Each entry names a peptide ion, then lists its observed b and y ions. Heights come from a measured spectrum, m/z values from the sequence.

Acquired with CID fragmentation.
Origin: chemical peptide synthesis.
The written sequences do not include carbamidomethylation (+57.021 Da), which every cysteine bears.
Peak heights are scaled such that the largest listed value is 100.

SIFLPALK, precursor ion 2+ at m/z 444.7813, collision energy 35
[201.123] 26.00 <b2>
[344.723] 4.00 <y6 2+>
[348.192] 4.00 <b3>
[428.287] 3.00 <y4>
[461.276] 2.00 <b4>
[541.371] 6.00 <y5>
[688.439] 100.00 <y6>

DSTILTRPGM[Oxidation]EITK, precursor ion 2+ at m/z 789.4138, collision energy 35
[248.160] 7.00 <y2>
[304.114] 3.00 <b3>
[361.245] 7.00 <y3>
[417.198] 6.00 <b4>
[490.287] 4.00 <y4>
[524.776] 3.00 <y9 2+>
[530.282] 4.00 <b5>
[581.318] 12.00 <y10 2+>
[609.295] 2.00 <b11 2+>
[631.330] 4.00 <b6>
[637.860] 12.00 <y11 2+>
[665.837] 2.00 <b12 2+>
[688.384] 13.00 <y12 2+>
[694.344] 2.00 <y6>
[716.361] 4.00 <b13 2+>
[731.900] 100.00 <y13 2+>
[884.484] 5.00 <b8>
[941.505] 3.00 <b9>
[947.498] 12.00 <y8>
[1048.546] 25.00 <y9>
[1088.541] 5.00 <b10>
[1161.630] 22.00 <y10>
[1217.583] 14.00 <b11>
[1274.714] 2.00 <y11>
[1330.667] 23.00 <b12>
[1431.715] 14.00 <b13>

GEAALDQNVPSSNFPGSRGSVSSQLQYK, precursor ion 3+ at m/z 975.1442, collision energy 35
[747.389] 15.00 <y14 2+>
[799.358] 1.00 <b8>
[820.923] 4.00 <y15 2+>
[853.441] 2.00 <y7>
[877.945] 2.00 <y16 2+>
[898.427] 14.00 <b9>
[921.461] 2.00 <y17 2+>
[942.945] 2.00 <b19 2+>
[964.977] 1.00 <y18 2+>
[1013.503] 100.00 <y19 2+>
[1063.037] 11.00 <y20 2+>
[1120.059] 10.00 <y21 2+>
[1184.088] 8.00 <y22 2+>
[1241.601] 18.01 <y23 2+>
[1243.599] 1.00 <b25 2+>
[1298.144] 6.00 <y24 2+>
[1333.662] 2.00 <y25 2+>
[1430.655] 2.00 <b14>

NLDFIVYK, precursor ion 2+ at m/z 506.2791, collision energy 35
[228.134] 23.00 <b2>
[310.176] 6.00 <y2>
[343.161] 3.00 <b3>
[409.245] 5.00 <y3>
[449.258] 3.00 <y7 2+>
[490.230] 4.00 <b4>
[522.329] 3.00 <y4>
[603.314] 2.00 <b5>
[669.397] 13.00 <y5>
[702.382] 3.00 <b6>
[784.424] 100.00 <y6>
[865.445] 2.00 <b7>
[897.508] 2.00 <y7>

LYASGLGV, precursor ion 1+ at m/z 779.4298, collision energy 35
[277.155] 2.00 <b2>
[345.213] 2.00 <y4>
[348.192] 1.00 <b3>
[432.245] 20.00 <y5>
[435.224] 7.00 <b4>
[492.245] 18.01 <b5>
[503.282] 24.00 <y6>
[605.329] 100.00 <b6>
[662.351] 60.01 <b7>
[666.346] 2.00 <y7>

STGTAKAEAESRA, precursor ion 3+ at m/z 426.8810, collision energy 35
[189.087] 14.00 <b2>
[267.138] 3.00 <y5 2+>
[333.188] 4.00 <y3>
[347.156] 2.00 <b4>
[367.177] 1.00 <y7 2+>
[373.688] 2.00 <b8 2+>
[409.206] 6.00 <b9 2+>
[462.231] 4.00 <y4>
[466.743] 8.00 <y9 2+>
[517.243] 6.00 <b11 2+>
[533.268] 5.00 <y5>
[545.778] 100.00 <y11 2+>
[546.288] 66.02 <b6>
[595.294] 1.00 <b12 2+>
[596.302] 3.00 <y12 2+>

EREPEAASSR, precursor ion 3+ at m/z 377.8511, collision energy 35
[131.579] 1.18 <y2 2+>
[143.579] 4.71 <b2 2+>
[175.119] 21.18 <y1>
[210.614] 31.76 <y4 2+>
[246.132] 48.24 <y5 2+>
[256.627] 4.71 <b4 2+>
[262.151] 20.00 <y2>
[286.151] 7.06 <b2>
[310.654] 7.06 <y6 2+>
[321.148] 34.11 <b5 2+>
[349.183] 100.00 <y3>
[356.667] 50.59 <b6 2+>
[359.180] 31.76 <y7 2+>
[392.185] 21.18 <b7 2+>
[415.194] 4.71 <b3>
[420.220] 85.89 <y4>
[423.701] 4.71 <y8 2+>
[435.701] 9.41 <b8 2+>
[479.217] 12.94 <b9 2+>
[491.257] 57.67 <y5>
[501.752] 9.41 <y9 2+>
[512.246] 2.35 <b4>
[641.289] 12.94 <b5>
[712.326] 7.06 <b6>

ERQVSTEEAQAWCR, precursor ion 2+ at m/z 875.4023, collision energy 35
[791.362] 4.00 <y6>
[810.881] 100.00 <y13 2+>
[830.400] 4.00 <b7>
[920.404] 3.00 <y7>
[959.443] 3.00 <b8>
[1049.447] 1.00 <y8>
[1150.495] 2.00 <y9>
[1158.539] 1.00 <b10>
[1229.576] 2.00 <b11>
[1237.527] 3.00 <y10>
[1464.654] 2.00 <y12>

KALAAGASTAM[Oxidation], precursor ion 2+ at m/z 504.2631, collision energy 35
[166.053] 27.00 <y1>
[200.139] 1.00 <b2>
[237.090] 13.00 <y2>
[313.223] 12.00 <b3>
[338.138] 9.00 <y3>
[384.261] 32.01 <b4>
[421.740] 3.00 <b10 2+>
[425.170] 43.99 <y4>
[455.298] 52.00 <b5>
[496.207] 5.00 <y5>
[512.319] 6.00 <b6>
[553.229] 50.98 <y6>
[583.356] 62.99 <b7>
[624.266] 35.01 <y7>
[670.388] 17.00 <b8>
[695.303] 20.00 <y8>
[771.436] 22.00 <b9>
[808.387] 4.00 <y9>
[842.473] 100.00 <b10>

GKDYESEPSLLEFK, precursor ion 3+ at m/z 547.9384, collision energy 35
[294.181] 6.00 <y2>
[325.200] 1.00 <y5 2+>
[340.648] 1.00 <b6 2+>
[405.169] 31.01 <b7 2+>
[417.242] 100.00 <y7 2+>
[423.224] 4.00 <y3>
[453.696] 3.00 <b8 2+>
[464.214] 2.00 <b4>
[481.763] 2.00 <y8 2+>
[497.212] 4.00 <b9 2+>
[525.279] 3.00 <y9 2+>
[536.308] 27.00 <y4>
[593.257] 7.00 <b5>
[610.296] 7.00 <b11 2+>
[649.392] 3.00 <y5>
[674.817] 11.00 <b12 2+>
[680.289] 3.00 <b6>
[736.424] 4.00 <y6>
[748.351] 2.00 <b13 2+>
[809.331] 39.99 <b7>
[833.477] 31.01 <y7>

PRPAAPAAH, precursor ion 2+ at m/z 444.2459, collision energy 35
[156.077] 45.00 <y1>
[227.114] 10.00 <y2>
[254.161] 25.00 <b2>
[295.674] 1.00 <b6 2+>
[298.151] 1.00 <y3>
[317.669] 1.00 <y7 2+>
[331.193] 4.00 <b7 2+>
[366.711] 6.00 <b8 2+>
[395.204] 18.01 <y4>
[395.720] 4.00 <y8 2+>
[422.251] 3.00 <b4>
[466.241] 2.00 <y5>
[493.288] 18.99 <b5>
[590.341] 2.00 <b6>
[634.331] 28.00 <y7>
[661.378] 18.01 <b7>
[732.415] 100.00 <b8>